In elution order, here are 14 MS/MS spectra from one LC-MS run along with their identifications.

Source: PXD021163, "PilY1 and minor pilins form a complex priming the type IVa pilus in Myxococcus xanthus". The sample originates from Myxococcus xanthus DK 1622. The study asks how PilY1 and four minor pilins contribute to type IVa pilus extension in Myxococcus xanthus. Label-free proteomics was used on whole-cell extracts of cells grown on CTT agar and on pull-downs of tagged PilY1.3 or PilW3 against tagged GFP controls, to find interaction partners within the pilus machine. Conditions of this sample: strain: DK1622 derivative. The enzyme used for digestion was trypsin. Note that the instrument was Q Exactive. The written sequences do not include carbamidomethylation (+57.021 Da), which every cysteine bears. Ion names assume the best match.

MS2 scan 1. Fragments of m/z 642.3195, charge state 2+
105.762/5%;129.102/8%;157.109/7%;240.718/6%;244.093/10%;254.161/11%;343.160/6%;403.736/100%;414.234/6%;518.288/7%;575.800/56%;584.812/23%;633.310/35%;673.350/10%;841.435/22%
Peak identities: internal QD at 244.09; b(2) at 254.16; b(7) 2+ at 403.74; b(9) 2+ at 518.29; b(10) 2+ at 575.80; parent-H2O 2+ at 633.31
Call: RPRPALDTQDD
Estimated confidence: 0.90
Bonds covered: 4 of 10 | From protein: Protein QmcA (MXAN_3984, Q1D5A9) | Location: 358-368

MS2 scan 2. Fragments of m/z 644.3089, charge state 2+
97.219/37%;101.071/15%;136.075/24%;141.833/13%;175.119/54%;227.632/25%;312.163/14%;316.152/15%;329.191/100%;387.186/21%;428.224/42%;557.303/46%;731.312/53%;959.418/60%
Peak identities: y(1) at 175.12; y(3)-NH3 at 312.16; y(3) at 329.19; b(4) at 428.22; y(5) at 557.30; b(7) at 731.31; b(9) at 959.42
Call: GRVDMGDVEPGR
Estimated confidence: 0.90
Bonds covered: 4 of 11 | From protein: Bactofilin BacP (bacP, Q1D3H2) | Location: 110-121

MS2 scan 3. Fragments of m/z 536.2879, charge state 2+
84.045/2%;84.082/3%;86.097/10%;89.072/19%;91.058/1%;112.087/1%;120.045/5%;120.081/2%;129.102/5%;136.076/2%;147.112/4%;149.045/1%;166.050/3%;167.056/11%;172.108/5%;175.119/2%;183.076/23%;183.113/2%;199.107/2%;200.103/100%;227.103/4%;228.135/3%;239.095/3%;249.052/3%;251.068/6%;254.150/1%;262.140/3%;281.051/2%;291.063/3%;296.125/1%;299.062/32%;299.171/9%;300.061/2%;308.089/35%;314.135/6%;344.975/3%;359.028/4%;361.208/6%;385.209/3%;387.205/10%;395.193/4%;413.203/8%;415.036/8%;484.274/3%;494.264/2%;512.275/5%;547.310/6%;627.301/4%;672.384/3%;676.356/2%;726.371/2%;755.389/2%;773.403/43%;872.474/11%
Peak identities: immonium E-H2O at 84.05; immonium K-NH3 at 84.08; y(1)-H2O at 129.10; y(1) at 147.11; a(2) at 172.11; b(2)-NH3 at 183.08; internal PE-CO at 199.11; b(2) at 200.10; internal PE at 227.10; internal QV at 228.14; y(2) at 262.14; internal PES-H2O at 296.13; b(3) at 299.17; internal PES at 314.14; y(3) at 361.21; y(7) 2+ at 387.21; internal VPES at 413.20; internal PESVV at 512.28; y(5) at 547.31; internal PESVVD at 627.30; y(6) at 676.36; y(7)-H2O at 755.39; y(7) at 773.40; y(8) at 872.47
Call: AQVPESVVDK
Estimated confidence: 0.99
Bonds covered: 7 of 9 | From protein: Efflux transporter, RND family, MFP subunit (MXAN_2968, Q1D846) | Location: 223-232

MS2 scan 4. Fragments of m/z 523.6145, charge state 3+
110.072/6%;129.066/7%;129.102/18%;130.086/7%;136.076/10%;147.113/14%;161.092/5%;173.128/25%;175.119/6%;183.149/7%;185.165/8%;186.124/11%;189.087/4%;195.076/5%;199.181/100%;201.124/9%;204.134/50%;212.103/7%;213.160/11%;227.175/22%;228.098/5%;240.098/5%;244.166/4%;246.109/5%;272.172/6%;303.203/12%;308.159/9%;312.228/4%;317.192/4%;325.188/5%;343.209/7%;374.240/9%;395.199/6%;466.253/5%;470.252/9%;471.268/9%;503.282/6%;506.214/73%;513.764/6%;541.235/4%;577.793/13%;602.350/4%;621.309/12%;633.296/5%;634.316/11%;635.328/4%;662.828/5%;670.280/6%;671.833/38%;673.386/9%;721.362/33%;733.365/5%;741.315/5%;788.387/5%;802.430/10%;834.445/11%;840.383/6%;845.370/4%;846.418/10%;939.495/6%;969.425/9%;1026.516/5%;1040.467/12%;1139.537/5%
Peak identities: immonium H at 110.07; internal GA at 129.07; y(1)-H2O at 129.10; y(1)-NH3 at 130.09; y(1) at 147.11; internal TS-CO at 161.09; y(2)-H2O at 186.12; internal TS at 189.09; a(2) at 199.18; y(2) at 204.13; b(2) at 227.18; internal TSG-H2O at 228.10; internal TSG at 246.11; y(3) at 303.20; y(4) at 374.24; y(9) 2+ at 470.25; y(5) at 503.28; y(10) 2+ at 513.76; y(12) 2+ at 577.79; y(6) at 602.35; y(13) 2+ at 621.31; y(14)-H2O 2+ at 662.83; y(14) 2+ at 671.83; y(7) at 673.39; y(8) at 802.43; y(9) at 939.50; y(10) at 1026.52
Call: LITSGASHEAVEAVGK
Estimated confidence: 0.99
Bonds covered: 13 of 15 | From protein: Encapsulin nanocompartment cargo protein EncC (encC, Q1D3Y8) | Location: 92-107
Likely co-fragmented peptide: NPLSYQAPR, 2+, precursor 523.27. Ions: y(1) at 175.12; b(2) at 212.10; y(2) at 272.17; b(3) at 325.19; y(3) at 343.21; y(4) at 471.27; y(6) at 721.36; y(7) at 834.45

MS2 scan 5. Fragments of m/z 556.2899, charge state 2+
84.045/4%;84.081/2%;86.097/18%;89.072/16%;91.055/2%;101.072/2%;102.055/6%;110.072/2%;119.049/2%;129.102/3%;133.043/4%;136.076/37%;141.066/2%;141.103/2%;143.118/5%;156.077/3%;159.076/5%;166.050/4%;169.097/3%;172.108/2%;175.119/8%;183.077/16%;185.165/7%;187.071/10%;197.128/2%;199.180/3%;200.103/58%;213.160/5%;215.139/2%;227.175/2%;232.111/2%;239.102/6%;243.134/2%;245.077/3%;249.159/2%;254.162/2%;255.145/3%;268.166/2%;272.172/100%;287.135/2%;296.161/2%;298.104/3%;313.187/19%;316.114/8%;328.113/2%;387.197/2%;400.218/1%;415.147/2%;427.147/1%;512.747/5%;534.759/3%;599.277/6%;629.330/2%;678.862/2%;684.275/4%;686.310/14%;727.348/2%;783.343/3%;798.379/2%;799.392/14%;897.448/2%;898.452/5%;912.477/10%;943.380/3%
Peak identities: immonium Q-NH3 at 84.05; immonium L/I at 86.10; immonium Q at 101.07; a(2) at 172.11; y(1) at 175.12; b(2)-NH3 at 183.08; internal LL-CO at 199.18; b(2) at 200.10; internal LL at 227.18; y(2)-H2O at 254.16; y(2)-NH3 at 255.15; y(2) at 272.17; b(3)-NH3 at 296.16; b(3) at 313.19; internal PDD at 328.11; y(3) at 387.20; internal SPDD at 415.15; y(5) at 599.28; y(6) at 686.31; y(7) at 799.39; y(8) at 912.48
Call: AQLLSPDDPR
Estimated confidence: 0.99
Bonds covered: 7 of 9 | From protein: Tetratricopeptide repeat protein (MXAN_5319, Q1D1K3) | Location: 476-485

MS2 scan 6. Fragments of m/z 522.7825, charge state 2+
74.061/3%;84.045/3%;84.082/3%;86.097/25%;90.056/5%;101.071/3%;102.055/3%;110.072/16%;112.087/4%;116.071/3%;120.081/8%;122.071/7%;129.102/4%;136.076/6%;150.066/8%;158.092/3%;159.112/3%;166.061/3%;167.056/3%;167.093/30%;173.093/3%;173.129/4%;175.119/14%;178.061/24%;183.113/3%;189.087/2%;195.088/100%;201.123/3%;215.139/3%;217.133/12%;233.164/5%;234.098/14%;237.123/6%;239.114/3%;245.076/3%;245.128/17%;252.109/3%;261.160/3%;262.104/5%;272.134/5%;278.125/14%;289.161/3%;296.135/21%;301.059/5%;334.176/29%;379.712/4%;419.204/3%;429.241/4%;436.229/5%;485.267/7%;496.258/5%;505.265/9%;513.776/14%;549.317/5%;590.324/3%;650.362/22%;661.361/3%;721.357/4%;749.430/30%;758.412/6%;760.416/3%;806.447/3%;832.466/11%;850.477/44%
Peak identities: immonium T at 74.06; immonium L/I at 86.10; immonium H at 110.07; immonium R-NH3 at 112.09; immonium F at 120.08; y(1)-NH3 at 158.09; a(2) at 167.09; internal TV-CO at 173.13; y(1) at 175.12; internal TV-H2O at 183.11; b(2) at 195.09; internal TV at 201.12; internal TL at 215.14; internal LF-CO at 233.16; internal HT at 239.11; internal LF at 261.16; y(2)-NH3 at 272.13; b(3)-H2O at 278.13; y(2) at 289.16; b(3) at 296.14; y(3)-NH3 at 419.20; y(3) at 436.23; y(8)-H2O 2+ at 485.27; parent-H2O 2+ at 513.78; y(4) at 549.32; y(5) at 650.36; y(6) at 749.43; y(7)-H2O at 832.47; y(7) at 850.48
Call: GHTVTLFNR
Estimated confidence: 0.99
Bonds covered: 7 of 8

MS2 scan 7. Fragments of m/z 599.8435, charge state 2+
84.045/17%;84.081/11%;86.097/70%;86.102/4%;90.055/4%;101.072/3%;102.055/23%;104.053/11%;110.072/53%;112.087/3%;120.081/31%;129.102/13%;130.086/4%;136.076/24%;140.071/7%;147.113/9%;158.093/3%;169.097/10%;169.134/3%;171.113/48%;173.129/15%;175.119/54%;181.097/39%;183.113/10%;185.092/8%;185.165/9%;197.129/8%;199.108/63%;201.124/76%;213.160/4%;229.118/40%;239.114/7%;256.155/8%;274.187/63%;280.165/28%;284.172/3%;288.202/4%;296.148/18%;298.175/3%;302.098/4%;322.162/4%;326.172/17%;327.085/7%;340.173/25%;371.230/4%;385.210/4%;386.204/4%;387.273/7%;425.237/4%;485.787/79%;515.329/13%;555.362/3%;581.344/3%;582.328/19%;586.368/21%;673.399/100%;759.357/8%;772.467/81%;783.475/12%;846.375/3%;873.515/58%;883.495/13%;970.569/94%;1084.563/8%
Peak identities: immonium E-H2O at 84.05; immonium L/I at 86.10; immonium Q at 101.07; immonium E at 102.06; immonium R-NH3 at 112.09; y(1)-NH3 at 158.09; internal PT-CO at 171.11; y(1) at 175.12; internal PT-H2O at 181.10; internal VI-CO at 185.17; internal PT at 199.11; a(2) at 201.12; internal VI at 213.16; b(2) at 229.12; y(2) at 288.20; a(3) at 298.18; b(3) at 326.17; internal PTVS at 385.21; internal VSAQ at 386.20; y(3) at 387.27; y(9) 2+ at 485.79; y(4) at 515.33; y(5) at 586.37; y(6) at 673.40; y(7) at 772.47; y(8) at 873.52; y(9) at 970.57
Call: VEPTVSAQVIR
Estimated confidence: 0.99
Bonds covered: 9 of 10 | From protein: Efflux transporter, HAE1 family, inner membrane component (MXAN_5032, Q1D2D6) | Location: 802-812

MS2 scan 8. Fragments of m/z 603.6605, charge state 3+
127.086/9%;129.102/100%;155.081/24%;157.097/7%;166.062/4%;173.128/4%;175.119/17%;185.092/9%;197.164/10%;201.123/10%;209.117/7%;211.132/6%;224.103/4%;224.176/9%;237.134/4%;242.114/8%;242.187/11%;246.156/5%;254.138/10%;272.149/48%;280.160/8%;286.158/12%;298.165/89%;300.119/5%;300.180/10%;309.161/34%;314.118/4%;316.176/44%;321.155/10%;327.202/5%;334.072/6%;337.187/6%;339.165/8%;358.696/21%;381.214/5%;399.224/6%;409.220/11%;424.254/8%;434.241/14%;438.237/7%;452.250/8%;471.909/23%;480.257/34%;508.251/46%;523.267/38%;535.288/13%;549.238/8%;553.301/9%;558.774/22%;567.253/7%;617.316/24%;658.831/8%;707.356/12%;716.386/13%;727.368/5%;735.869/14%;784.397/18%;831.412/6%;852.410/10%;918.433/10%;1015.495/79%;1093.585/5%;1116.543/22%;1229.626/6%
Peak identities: internal PG-CO at 127.09; internal PG at 155.08; internal PS-CO at 157.10; internal SL-CO at 173.13; y(1) at 175.12; internal PS at 185.09; internal SL at 201.12; internal GPS-H2O at 224.10; b(2)-H2O at 224.18; internal VH at 237.13; internal GPS at 242.11; b(2) at 242.19; y(2) at 246.16; internal PSD at 300.12; y(5) 2+ at 309.16; internal PGPS at 339.17; y(6) 2+ at 358.70; internal PSLT at 399.22; y(3) at 409.22; internal PGPSL at 452.25; y(4) at 480.26; y(9) 2+ at 508.25; y(15) 3+ at 523.27; internal PGPSLT at 553.30; y(10) 2+ at 558.77; y(5) at 617.32; y(12) 2+ at 658.83; y(13) 2+ at 707.36; y(6) at 716.39; y(14) 2+ at 735.87; y(15) 2+ at 784.40; y(7) at 831.41; y(9) at 1015.50; b(11) at 1093.59; y(10) at 1116.54; y(11) at 1229.63
Call: KLPGPSLTPSDVHAYAR
Estimated confidence: 0.99
Bonds covered: 14 of 16 | From protein: glutathione transferase (MXAN_1427, Q1DCD9) | Location: 76-92

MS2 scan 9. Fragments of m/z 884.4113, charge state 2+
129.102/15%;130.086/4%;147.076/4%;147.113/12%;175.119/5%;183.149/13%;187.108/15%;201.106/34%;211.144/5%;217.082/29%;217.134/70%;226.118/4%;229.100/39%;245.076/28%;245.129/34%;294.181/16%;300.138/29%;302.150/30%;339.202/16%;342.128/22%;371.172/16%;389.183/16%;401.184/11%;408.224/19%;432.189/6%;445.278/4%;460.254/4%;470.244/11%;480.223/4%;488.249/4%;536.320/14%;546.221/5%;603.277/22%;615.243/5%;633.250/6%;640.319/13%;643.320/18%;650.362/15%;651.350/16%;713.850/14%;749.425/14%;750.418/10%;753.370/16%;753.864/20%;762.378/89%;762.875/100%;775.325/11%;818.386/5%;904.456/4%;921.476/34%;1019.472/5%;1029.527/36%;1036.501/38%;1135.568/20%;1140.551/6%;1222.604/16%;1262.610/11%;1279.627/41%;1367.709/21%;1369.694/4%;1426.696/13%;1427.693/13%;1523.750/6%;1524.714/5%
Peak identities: y(1)-H2O at 129.10; y(1)-NH3 at 130.09; y(1) at 147.11; internal SV at 187.11; a(2) at 217.08; internal PF-CO at 217.13; b(2) at 245.08; internal PF at 245.13; y(2) at 294.18; internal PFG at 302.15; b(3) at 342.13; internal PFGS at 389.18; y(3) at 408.22; internal PFGSV at 488.25; y(4) at 536.32; b(5) at 546.22; internal PFGSVD at 603.28; b(6)-H2O at 615.24; b(6) at 633.25; y(12) 2+ at 640.32; y(5) at 650.36; y(13) 2+ at 713.85; y(6) at 749.43; y(14)-H2O 2+ at 753.37; y(14)-NH3 2+ at 753.86; y(14) 2+ at 762.38; y(14) 2+ isotope at 762.88; y(15)-NH3 2+ at 818.39; y(8)-NH3 at 904.46; y(8) at 921.48; y(9)-NH3 at 1019.47; y(9) at 1036.50; y(10) at 1135.57; y(11) at 1222.60; y(12)-NH3 at 1262.61; y(12) at 1279.63; y(13) at 1426.70; y(13) isotope at 1427.69; y(14) at 1523.75
Call: DEPFGSVDGDVNKNFK
Estimated confidence: 0.99
Bonds covered: 13 of 15

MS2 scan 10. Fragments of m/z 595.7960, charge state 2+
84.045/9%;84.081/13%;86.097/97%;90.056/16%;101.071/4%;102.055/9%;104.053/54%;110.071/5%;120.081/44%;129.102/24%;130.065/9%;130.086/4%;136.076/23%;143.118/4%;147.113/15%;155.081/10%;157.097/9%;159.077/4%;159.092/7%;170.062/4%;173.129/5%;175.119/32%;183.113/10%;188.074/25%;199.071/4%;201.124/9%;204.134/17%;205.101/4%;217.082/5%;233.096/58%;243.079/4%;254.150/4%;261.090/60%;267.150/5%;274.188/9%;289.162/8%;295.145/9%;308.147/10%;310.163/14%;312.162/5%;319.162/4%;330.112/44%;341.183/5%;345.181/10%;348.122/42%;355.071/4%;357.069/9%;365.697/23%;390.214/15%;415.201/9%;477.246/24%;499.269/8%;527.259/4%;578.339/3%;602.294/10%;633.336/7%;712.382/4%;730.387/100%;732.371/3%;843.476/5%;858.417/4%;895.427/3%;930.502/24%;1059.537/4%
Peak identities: immonium E-H2O at 84.05; immonium K-NH3 at 84.08; immonium L/I at 86.10; immonium E at 102.06; immonium M at 104.05; y(1)-H2O at 129.10; y(1)-NH3 at 130.09; y(1) at 147.11; internal PG at 155.08; internal GV at 157.10; immonium W at 159.09; internal SL-CO at 173.13; internal SL-H2O at 183.11; internal ES-H2O at 199.07; internal SL at 201.12; y(2) at 204.13; internal ES at 217.08; a(2) at 233.10; b(2)-H2O at 243.08; internal PGV at 254.15; b(2) at 261.09; b(3)-H2O at 330.11; internal PGVS at 341.18; b(3) at 348.12; y(7) 2+ at 365.70; y(3) at 390.21; y(4) at 477.25; internal PGVSW at 527.26; y(6) at 633.34; y(7)-H2O at 712.38; y(7) at 730.39; y(8) at 843.48; y(9) at 930.50; y(10) at 1059.54
Call: MESLPGVSWGK
Estimated confidence: 0.99
Bonds covered: 9 of 10 | From protein: Signal peptide peptidase SppA, 36K type (sppA, Q1D9H3) | Location: 341-351

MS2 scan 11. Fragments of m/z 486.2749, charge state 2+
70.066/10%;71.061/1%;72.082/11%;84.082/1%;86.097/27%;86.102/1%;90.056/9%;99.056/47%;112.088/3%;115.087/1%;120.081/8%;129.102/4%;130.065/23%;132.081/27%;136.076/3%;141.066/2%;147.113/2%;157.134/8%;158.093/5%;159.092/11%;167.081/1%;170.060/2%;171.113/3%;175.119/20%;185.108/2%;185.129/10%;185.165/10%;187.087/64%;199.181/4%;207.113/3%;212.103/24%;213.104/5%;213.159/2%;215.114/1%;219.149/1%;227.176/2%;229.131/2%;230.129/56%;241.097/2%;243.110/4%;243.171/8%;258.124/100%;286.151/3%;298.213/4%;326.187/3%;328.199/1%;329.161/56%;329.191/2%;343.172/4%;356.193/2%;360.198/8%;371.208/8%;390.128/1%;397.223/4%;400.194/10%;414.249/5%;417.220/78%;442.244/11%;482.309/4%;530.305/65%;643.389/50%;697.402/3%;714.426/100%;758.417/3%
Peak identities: immonium L/I at 86.10; immonium R-NH3 at 112.09; internal AL-CO at 157.13; y(1)-NH3 at 158.09; immonium W at 159.09; internal LG at 171.11; y(1) at 175.12; internal AL at 185.13; internal LL-CO at 199.18; internal LL at 227.18; y(2)-NH3 at 229.13; a(2) at 230.13; internal GGGA at 243.11; b(2) at 258.12; y(3)-NH3 at 286.15; internal ALL at 298.21; b(3) at 329.16; y(4)-NH3 at 343.17; y(4) at 360.20; internal WAL at 371.21; y(5)-NH3 at 400.19; a(4) at 414.25; y(5) at 417.22; b(4) at 442.24; y(6) at 530.31; y(7) at 643.39; y(8)-NH3 at 697.40; y(8) at 714.43
Call: AWALLGGGAR
Estimated confidence: 0.99
Bonds covered: 6 of 9 | From protein: Uncharacterized protein (MXAN_6751, Q1CXK5) | Location: 276-285

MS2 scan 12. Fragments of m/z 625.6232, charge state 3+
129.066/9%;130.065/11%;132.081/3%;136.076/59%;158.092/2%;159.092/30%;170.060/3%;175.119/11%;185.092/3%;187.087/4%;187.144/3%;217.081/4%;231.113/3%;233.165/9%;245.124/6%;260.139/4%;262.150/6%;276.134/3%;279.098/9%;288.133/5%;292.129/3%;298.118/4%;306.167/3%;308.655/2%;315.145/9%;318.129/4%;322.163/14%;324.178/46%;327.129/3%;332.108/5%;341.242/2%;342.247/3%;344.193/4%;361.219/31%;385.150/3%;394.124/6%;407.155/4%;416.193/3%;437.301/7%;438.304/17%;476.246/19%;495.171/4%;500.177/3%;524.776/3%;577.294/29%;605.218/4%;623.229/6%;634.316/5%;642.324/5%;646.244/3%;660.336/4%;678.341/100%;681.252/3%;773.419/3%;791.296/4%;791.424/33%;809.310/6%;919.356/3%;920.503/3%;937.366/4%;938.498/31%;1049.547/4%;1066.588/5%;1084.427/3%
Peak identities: b(2) at 129.07; immonium Y at 136.08; y(1)-NH3 at 158.09; immonium W at 159.09; y(1) at 175.12; internal DT at 217.08; y(2)-NH3 at 245.12; internal TW-CO at 260.14; y(2) at 262.15; internal QF at 276.13; internal YD at 279.10; internal TW at 288.13; b(3) at 292.13; internal WQ at 315.15; internal TTD at 318.13; internal DDT at 332.11; y(3)-NH3 at 344.19; y(3) at 361.22; internal YDD at 394.12; b(4) at 407.16; internal TWQ at 416.19; y(4) at 476.25; internal YDDT at 495.17; y(9)-H2O 2+ at 524.78; y(5) at 577.29; b(6)-H2O at 605.22; b(6) at 623.23; y(6)-H2O at 660.34; y(6) at 678.34; y(7)-H2O at 773.42; b(7)-H2O at 791.30; y(7) at 791.42; b(7) at 809.31; b(8)-H2O at 919.36; b(8) at 937.37; y(8) at 938.50; b(9) at 1084.43
Call: GAYDDTWQFITTDVSR
Estimated confidence: 0.99
Bonds covered: 13 of 15 | From protein: Lipoprotein (MXAN_6574, Q1CY27) | Location: 439-454

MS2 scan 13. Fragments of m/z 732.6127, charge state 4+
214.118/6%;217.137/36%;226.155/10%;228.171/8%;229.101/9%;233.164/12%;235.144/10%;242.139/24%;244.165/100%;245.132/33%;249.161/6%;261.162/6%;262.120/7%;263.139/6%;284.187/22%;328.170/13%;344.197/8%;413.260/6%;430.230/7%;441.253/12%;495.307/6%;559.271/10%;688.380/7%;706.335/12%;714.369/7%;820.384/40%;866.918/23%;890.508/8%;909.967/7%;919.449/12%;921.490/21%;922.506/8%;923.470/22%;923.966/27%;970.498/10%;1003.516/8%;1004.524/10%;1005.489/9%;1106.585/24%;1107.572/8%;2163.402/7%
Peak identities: y(2)-H2O at 226.16; b(2) at 228.17; y(2) at 244.17; internal VPM at 328.17; y(4) at 430.23; internal PMVI at 441.25; y(5) at 559.27; y(6) at 706.34; y(7) at 820.38; b(16) 2+ at 866.92; y(8) at 919.45; b(17) 2+ at 923.47; b(17) 2+ isotope at 923.97
Call: KVPMVIFPGMHYSMGGLYVNFEADPK
Estimated confidence: 0.90
Bonds covered: 9 of 25 | From protein: succinate dehydrogenase (sdhA, Q1D6J1) | Location: 356-381

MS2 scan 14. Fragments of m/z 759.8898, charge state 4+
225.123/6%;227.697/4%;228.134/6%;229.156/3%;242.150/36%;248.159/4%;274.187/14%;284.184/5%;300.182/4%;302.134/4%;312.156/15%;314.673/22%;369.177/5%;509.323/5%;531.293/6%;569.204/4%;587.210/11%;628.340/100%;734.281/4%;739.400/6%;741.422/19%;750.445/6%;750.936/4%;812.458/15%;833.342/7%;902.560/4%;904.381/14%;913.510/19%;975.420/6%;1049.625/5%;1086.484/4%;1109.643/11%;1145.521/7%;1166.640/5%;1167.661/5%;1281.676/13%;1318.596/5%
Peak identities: b(2)-NH3 at 225.12; b(2) at 242.15; y(2) at 274.19; internal SVD at 302.13; internal VDP at 312.16; y(6) 2+ at 314.67; internal PVDG at 369.18; y(5) at 531.29; internal PGMDAD at 587.21; y(6) at 628.34; y(15) 2+ at 739.40; y(7) at 741.42; y(8) at 812.46; y(9) at 913.51; b(9) at 975.42; y(11) at 1109.64; b(11) at 1145.52; y(12) at 1166.64; y(13) at 1281.68
Call: LQPGMDADFVALSVDPVDGPVTALPGAEVR
Estimated confidence: 0.90
Bonds covered: 13 of 29 | From protein: Lipoprotein (MXAN_0659, Q1DEJ6) | Location: 556-585